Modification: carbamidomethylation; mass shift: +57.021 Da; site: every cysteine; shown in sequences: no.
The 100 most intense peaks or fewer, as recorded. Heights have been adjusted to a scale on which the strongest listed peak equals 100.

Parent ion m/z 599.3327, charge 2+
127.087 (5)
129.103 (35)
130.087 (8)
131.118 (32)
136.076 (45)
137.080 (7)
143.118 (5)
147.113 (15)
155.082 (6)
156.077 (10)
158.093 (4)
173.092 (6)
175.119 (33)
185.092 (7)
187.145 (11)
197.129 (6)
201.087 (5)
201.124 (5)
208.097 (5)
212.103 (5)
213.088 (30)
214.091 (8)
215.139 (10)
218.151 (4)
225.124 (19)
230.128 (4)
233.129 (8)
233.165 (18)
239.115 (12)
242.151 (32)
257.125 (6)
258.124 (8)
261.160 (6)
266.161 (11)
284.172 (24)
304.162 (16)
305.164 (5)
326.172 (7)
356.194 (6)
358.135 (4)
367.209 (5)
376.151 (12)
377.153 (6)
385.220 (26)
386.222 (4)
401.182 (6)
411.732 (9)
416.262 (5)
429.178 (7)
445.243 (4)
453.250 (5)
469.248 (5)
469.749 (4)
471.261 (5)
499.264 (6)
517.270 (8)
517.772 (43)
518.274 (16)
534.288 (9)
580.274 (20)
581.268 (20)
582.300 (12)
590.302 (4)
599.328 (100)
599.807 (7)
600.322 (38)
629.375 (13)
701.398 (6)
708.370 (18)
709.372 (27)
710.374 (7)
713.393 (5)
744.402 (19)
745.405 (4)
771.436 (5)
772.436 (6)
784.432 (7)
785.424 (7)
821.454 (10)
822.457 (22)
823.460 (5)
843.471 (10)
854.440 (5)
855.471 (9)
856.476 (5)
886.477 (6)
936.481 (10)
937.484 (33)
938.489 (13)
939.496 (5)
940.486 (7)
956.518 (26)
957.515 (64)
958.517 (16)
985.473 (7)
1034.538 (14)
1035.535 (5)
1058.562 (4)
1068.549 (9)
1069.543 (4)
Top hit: IQTAANTITHK 99%
Modifications: none | Elemental formula: C51H88N16O17 | Calculated mass: 1196.6513 Da | Matched intensity: 25% | Cleavages seen: 7 of 10 | Peptide ends: one end was not made by the enzyme | Order not fixed by the main ion series: I1-Q2, N6-I8
Fragment annotation: 129.103 y1-H2O; 130.087 y1-NH3; 147.113 y1; 225.124 b2-NH3; 242.151 b2; 257.125 internal AAN; 266.161 y2-H2O; 284.172 y2; 326.172 b3-NH3; 367.209 y3-H2O; 385.220 y3; 386.222 y3 isotope; 453.250 internal TITH; 517.772 b10-NH3++; 518.274 b10-NH3++ isotope; 713.393 y6; 784.432 y7; 855.471 y8; 856.476 y8 isotope; 956.518 y9; 1034.538 b10-NH3; 1035.535 b10-NH3 isotope

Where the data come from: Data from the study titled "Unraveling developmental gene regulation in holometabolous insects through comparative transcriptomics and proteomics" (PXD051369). Species of origin: Bombyx mori. The sample: material: whole animal; time: pupa, day 3 post-pupation; stage: pupa. Proteolysis: trypsin. Instrument: Orbitrap Exploris 480 (fragmentation by HCD).